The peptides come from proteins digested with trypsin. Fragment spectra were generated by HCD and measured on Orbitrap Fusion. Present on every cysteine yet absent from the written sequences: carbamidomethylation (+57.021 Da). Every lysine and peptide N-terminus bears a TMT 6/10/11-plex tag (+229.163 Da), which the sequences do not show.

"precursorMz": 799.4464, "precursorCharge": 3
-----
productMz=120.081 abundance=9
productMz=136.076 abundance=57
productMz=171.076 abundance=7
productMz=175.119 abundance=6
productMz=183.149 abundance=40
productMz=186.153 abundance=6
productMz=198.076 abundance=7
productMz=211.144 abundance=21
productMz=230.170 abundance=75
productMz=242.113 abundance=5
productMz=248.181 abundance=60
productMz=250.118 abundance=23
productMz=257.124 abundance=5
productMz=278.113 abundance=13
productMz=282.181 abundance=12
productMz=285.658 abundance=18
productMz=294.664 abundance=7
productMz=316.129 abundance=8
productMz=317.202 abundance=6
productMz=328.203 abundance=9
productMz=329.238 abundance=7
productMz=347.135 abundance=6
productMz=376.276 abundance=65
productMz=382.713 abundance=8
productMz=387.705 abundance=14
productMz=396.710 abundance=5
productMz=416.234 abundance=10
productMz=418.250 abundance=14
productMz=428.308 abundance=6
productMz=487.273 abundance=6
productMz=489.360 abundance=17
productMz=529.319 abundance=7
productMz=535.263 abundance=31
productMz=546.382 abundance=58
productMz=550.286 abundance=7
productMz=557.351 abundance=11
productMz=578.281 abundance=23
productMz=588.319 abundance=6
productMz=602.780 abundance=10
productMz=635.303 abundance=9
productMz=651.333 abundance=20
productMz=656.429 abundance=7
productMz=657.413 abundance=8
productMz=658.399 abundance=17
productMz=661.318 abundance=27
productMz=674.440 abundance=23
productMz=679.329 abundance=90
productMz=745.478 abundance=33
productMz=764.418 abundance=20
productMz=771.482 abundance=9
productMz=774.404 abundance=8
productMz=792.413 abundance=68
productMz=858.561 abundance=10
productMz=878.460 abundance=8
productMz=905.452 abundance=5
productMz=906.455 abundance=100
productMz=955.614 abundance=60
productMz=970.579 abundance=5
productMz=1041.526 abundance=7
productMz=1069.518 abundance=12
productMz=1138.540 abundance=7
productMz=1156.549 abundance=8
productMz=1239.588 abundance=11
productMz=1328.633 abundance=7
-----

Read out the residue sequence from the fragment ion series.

Given a precursor m/z of 799.4464 and a charge of 3+, the neutral mass equals 2395.317 Da.

y ions: C-terminus first, starting mass water plus a proton (19.018):
y1 376.276: +357.258 = K(+229.16)
y2 489.360: +113.084 = L/I
y3 546.382: +57.022 = G
y4 674.440: +128.058 = Q
y5 745.478: +71.038 = A
y6 858.561: +113.083 = L/I
y7 955.614: +97.053 = P
Remainder from the last y ion to MH+: 1440.71 = a gap, not read here

The b series goes from the N-terminus, and its starting value is a proton (1.007):
b1 317.202: +316.195 = S with the terminal +229.16
b2 418.250: +101.048 = T
b3 578.281: +160.031 = C(+57.02)
b4 679.329: +101.048 = T
b5 792.413: +113.084 = L/I
b6 906.455: +114.042 = N
b7 1069.518: +163.063 = Y
b8 1156.549: +87.031 = S
b10 1328.633: +172.084 = maybe A + T; order not shown

Joining the ladders at b 1328.633 and y 955.614: 113.08 = L/I

These singly charged ions give only part of the sequence: STCTLNYS[172.084]LPLAQGLK. Each L may be isoleucine.

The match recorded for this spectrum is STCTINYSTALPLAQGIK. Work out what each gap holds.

TA accounts for the 172.084 gap (calc. 172.085).
The whole peptide comes to 2395.319 Da, against 2395.317 measured.

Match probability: 0.99
Ions assigned:
mz,ion
136.076,Imm-Y
183.149,int. LP-28
211.144,int. LP
230.170,intact tag
250.118,int. NY-28
257.124,int. AQG
278.113,int. NY
282.181,int. ALP
317.202,b(1)
376.276,y(1)
418.250,b(2)
489.360,y(2)
546.382,y(3)
550.286,a(3)
578.281,b(3)
651.333,a(4)
656.429,y(4)-18
657.413,y(4)-17
661.318,b(4)-18
674.440,y(4)
679.329,b(4)
745.478,y(5)
764.418,a(5)
774.404,b(5)-18
792.413,b(5)
858.561,y(6)
878.460,a(6)
906.455,b(6)
955.614,y(7)
1041.526,a(7)
1069.518,b(7)
1138.540,b(8)-18
1156.549,b(8)
1239.588,b(9)-18
1328.633,b(10)